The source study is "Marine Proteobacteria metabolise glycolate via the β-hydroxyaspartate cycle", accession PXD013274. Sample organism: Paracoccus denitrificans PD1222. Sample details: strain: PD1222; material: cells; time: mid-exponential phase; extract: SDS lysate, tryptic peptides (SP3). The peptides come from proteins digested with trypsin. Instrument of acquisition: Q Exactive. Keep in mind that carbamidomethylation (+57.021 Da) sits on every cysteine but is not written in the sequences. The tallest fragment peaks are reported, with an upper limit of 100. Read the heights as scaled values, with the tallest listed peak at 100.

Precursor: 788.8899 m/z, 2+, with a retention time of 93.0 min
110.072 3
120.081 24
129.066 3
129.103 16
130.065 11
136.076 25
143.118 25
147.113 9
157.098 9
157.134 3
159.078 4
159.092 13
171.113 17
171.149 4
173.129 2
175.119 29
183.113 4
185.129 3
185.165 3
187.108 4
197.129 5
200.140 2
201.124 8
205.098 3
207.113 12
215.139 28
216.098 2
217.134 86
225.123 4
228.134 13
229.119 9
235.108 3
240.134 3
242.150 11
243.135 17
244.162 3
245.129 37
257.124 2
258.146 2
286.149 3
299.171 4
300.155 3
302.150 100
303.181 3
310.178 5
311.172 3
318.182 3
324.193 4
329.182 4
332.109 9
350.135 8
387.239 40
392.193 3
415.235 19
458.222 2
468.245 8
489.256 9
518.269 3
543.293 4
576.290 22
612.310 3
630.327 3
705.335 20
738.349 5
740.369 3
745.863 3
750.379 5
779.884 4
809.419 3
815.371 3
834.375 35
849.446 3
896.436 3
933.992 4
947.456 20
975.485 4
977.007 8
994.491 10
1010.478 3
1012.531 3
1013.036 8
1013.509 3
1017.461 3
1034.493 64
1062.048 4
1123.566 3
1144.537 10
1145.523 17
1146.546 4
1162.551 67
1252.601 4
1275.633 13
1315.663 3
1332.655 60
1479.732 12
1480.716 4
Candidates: {"PFGIQSLEESWQR": "90%"}
PTMs: none; Formula: C71H105N19O22; Cleavages seen: 12 of 12; Neutral mass: 1575.765 Da; Order taken from the database: none
Labelled peaks: 302.150 (b(3)), 217.134 (a(2)), 1162.551 (y(9)), 1034.493 (y(8)), 1332.655 (y(11)), 387.239 (a(4)), 245.129 (b(2)), 834.375 (y(6)), 175.119 (y(1)), 215.139 (internal LE-CO), 143.118 (internal GI-CO), 120.081 (Imm-F), 576.290 (y(4)), 705.335 (y(5)), 947.456 (y(7)), 415.235 (b(4)), 1145.523 (y(9)-NH3), 243.135 (internal LE), 171.113 (internal GI), 1275.633 (y(10)), 159.092 (Imm-W), 1479.732 (y(12)), 242.150 (internal IQ), 1144.537 (y(9)-H2O), 489.256 (y(3)), 201.124 (internal SL), 779.884 (parent-H2O++), 225.123 (internal LE-H2O), 299.171 (internal GIQ), 543.293 (b(5)), 183.113 (internal SL-H2O), 329.182 (internal IQS), 205.098 (internal FG), 1017.461 (y(8)-NH3), 740.369 (y(12)++), 303.181 (y(2)), 311.172 (internal IQS-H2O), 318.182 (internal FGI), 612.310 (b(6)-H2O), 630.327 (b(6)), 286.149 (y(2)-NH3), 216.098 (internal QS), 458.222 (internal QSLE), 173.129 (internal SL-CO)